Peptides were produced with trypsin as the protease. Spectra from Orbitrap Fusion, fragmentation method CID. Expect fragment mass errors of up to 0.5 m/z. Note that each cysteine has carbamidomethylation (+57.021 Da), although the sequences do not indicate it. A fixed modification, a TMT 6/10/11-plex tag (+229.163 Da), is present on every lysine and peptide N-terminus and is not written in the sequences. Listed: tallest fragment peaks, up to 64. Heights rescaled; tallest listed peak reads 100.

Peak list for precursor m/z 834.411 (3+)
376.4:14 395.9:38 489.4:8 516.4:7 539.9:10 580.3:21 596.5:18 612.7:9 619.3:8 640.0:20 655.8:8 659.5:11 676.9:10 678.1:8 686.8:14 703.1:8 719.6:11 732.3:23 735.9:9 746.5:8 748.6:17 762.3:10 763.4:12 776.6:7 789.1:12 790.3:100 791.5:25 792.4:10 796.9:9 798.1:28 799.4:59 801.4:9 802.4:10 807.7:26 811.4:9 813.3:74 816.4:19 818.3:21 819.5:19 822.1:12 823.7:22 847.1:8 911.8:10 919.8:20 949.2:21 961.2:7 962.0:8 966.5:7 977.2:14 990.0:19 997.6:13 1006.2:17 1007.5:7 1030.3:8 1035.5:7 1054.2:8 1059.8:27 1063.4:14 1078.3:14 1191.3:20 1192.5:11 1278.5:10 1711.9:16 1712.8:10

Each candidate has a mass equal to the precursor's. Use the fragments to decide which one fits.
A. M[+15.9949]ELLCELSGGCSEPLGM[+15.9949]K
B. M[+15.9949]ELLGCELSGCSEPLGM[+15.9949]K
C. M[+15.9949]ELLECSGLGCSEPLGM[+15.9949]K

Candidate B, M[+15.9949]ELLGCELSGCSEPLGM[+15.9949]K. Matched b and y ions: 12 for A, 18 for B and 12 for C.

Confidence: high, 99%
Assigned peaks:
376.4: y1
395.9: y5 2+
539.9: b7 2+
580.3: y3
612.7: y9 2+
619.3: b3
640.0: b9 2+
655.8: y10 2+
659.5: b10-H2O 2+
732.3: b4
748.6: b11 2+
776.6: y12 2+
790.3: y5
791.5: y5 M+1
961.2: b15 2+
1006.2: y7
1063.4: b17 2+ or y17 2+
1078.3: b7
1278.5: b9
1711.9: b13